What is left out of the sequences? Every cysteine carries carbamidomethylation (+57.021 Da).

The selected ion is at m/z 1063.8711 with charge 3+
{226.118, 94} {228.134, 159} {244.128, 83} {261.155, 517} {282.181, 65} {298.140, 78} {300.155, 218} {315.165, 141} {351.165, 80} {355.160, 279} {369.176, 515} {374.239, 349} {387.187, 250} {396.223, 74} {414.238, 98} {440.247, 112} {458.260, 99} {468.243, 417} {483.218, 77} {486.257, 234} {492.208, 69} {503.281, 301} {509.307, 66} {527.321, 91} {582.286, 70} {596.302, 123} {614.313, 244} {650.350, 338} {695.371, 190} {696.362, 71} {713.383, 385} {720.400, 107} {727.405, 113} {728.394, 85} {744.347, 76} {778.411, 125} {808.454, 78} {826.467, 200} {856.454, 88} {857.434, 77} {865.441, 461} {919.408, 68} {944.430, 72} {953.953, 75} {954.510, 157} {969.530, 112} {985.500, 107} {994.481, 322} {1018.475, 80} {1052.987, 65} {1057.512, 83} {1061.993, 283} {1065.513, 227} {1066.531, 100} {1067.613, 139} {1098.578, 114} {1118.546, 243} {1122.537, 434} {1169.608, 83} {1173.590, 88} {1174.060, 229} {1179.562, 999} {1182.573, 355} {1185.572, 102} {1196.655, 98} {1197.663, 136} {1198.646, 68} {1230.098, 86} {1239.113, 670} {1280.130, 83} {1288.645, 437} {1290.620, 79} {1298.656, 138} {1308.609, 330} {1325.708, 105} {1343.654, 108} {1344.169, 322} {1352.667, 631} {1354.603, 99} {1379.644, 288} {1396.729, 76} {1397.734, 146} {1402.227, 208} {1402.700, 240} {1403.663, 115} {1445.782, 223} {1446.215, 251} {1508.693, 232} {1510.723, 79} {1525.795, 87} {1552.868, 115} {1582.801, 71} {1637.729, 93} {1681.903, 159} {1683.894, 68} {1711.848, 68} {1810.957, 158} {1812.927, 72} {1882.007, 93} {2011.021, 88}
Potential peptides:
#1 ADLSVQVIQLSERLEEAEGGAESQFEINK: 99%
Modifications: none; Formula: C136H221N37O51; Calculated monoisotopic mass: 3188.5837 Da; Mass error: +2.4 ppm; Cleavages seen: 25 of 28; Protein's organism: Nasonia vitripennis; Measured neutral mass: 3188.591 Da
Fragment matches: 1179.562: y11 | 1239.113: y22^2 | 1352.667: y24^2 | 261.155: y2 | 369.176: b4-H2O | 865.441: y7 | 1288.645: y23^2 | 1122.537: y10 | 468.243: b5-H2O | 713.383: b7 | 1182.573: y21^2 | 374.239: y3 | 650.350: y5 | 1308.609: y12 | 994.481: y8 | 1344.169: b25^2 | 503.281: y4 | 1379.644: y13 | 1061.993: y19^2 | 387.187: b4 | 614.313: b6 | 1118.546: y20^2 | 486.257: b5 | 1508.693: y14 | 1174.060: y21-NH3^2 | 1065.513: y9 | 300.155: b3 | 1402.227: y25^2 | 826.467: b8 | 695.371: b7-H2O | 228.134: internal-VQ | 1681.903: b15 | 1810.957: b16 | 954.510: b9 | 315.165: internal-SVQ | 1067.613: b10 | 778.411: y6 | 596.302: b6-H2O | 1552.868: b14 | 1098.578: b21^2 | 1343.654: y24-H2O^2 | 720.400: b13^2 | 458.260: a5 | 1882.007: b17 | 1637.729: y15 | 2011.021: b18 | 1230.098: y22-H2O^2 | 1280.130: y23-NH3^2 | 244.128: y2-NH3 | 1018.475: y18^2 | 808.454: b8-H2O | 953.953: y17^2 | 696.362: b7-NH3 | 492.208: internal-ESQF | 1052.987: y19-H2O^2

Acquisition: Species: Nasonia vitripennis. The proteins were cleaved with trypsin. Recorded on Q Exactive HF.